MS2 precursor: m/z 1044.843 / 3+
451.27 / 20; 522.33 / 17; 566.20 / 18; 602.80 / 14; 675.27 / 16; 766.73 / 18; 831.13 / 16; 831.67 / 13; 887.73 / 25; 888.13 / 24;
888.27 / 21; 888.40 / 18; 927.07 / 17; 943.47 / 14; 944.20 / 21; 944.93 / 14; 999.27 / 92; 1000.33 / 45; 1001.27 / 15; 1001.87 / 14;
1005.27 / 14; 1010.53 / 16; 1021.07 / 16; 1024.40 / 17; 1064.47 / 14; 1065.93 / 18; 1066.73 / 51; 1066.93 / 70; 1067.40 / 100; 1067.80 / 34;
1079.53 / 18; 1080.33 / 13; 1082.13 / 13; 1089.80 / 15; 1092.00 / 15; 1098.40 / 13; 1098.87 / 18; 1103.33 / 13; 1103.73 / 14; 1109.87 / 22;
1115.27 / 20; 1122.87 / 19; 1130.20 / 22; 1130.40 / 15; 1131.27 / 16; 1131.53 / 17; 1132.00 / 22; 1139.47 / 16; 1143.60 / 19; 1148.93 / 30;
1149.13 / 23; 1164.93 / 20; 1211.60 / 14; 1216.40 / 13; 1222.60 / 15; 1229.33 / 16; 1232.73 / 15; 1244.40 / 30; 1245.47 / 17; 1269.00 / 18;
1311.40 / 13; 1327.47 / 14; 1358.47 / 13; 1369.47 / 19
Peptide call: FNK[TMTpro]DQQSAFYEILNMPNLNEEQR
Reliability: low, 45%
Close rivals: other - low, 55%
Observed mass: 3131.507 Da
Assigned peaks: 675.27: y5+ | 831.67: b11++ | 888.27: b12++ | 944.93: b13++ | 999.27: y8+ | 1000.33: y8+ 13C | 1001.87: b14++ | 1067.40: b15++ | 1098.87: y18++ | 1130.20: y9+ | 1229.33: b18++ | 1244.40: y10+ | 1245.47: y10+ 13C

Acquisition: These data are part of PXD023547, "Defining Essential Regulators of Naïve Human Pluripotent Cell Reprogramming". The material is from Homo sapiens. The sample: material: pluripotent stem cell chromatin; extract: anti-PCGF3+5 chromatin immunoprecipitation (RIME). Digest: trypsin. Fragmentation by CID; spectra measured on Orbitrap Fusion Lumos. Fragment masses are of low resolution, good to about 0.5 m/z.